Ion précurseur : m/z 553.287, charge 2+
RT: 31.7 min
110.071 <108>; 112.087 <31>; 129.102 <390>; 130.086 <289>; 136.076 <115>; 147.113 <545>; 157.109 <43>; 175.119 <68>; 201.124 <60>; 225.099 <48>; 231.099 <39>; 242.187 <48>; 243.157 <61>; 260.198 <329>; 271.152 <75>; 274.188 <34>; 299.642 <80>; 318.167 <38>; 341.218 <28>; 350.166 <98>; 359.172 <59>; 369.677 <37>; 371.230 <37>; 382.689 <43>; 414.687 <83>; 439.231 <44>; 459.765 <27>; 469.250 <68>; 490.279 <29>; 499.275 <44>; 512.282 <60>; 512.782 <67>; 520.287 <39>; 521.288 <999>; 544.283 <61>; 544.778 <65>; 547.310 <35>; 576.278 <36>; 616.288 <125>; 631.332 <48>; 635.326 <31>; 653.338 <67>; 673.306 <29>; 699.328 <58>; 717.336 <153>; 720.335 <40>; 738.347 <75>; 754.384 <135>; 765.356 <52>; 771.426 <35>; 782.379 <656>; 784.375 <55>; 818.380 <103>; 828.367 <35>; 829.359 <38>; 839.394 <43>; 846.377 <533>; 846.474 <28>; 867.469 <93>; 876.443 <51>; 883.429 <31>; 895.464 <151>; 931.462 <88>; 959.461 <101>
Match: RNPTM[Oxidation]TEIK (confidence 99%)
Modifications: oxidation on M5
Molecular formula: C45H80N14O16S
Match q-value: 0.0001
Source protein: Phosphoribosylformylglycinamidine synthase (GQ588_13925, A0A857DLQ6)
Taxon: Dehalobacter restrictus
Order not shown by the fragments: R1-N2, P3-T4
What each peak is:
112.087: imm(R-NH3)
129.102: y1-H2O
130.086: y1-NH3
147.113: y1
231.099: internal TE
242.187: y2-H2O
243.157: a2
260.198: y2
271.152: b2
299.642: b5-H2O^2
350.166: b6-H2O^2
359.172: b6^2
371.230: y3-H2O
414.687: b7-H2O^2
469.250: b4
521.288: parent-CH4SO^2
544.283: parent-H2O^2
544.778: parent-NH3^2
616.288: b5
653.338: b6-CH4SO
699.328: b6-H2O
717.336: b6
771.426: y7-CH4SO
782.379: b7-CH4SO
818.380: a7
828.367: b7-H2O
829.359: b7-NH3
846.377: b7
895.464: b8-CH4SO
931.462: y8-H2O
959.461: b8

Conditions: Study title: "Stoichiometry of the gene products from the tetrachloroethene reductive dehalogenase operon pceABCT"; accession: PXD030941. Organism(s): Dehalobacter restrictus. Proteins were proteolysed with trypsin. Which instrument and fragmentation? Orbitrap Exploris 480 and HCD.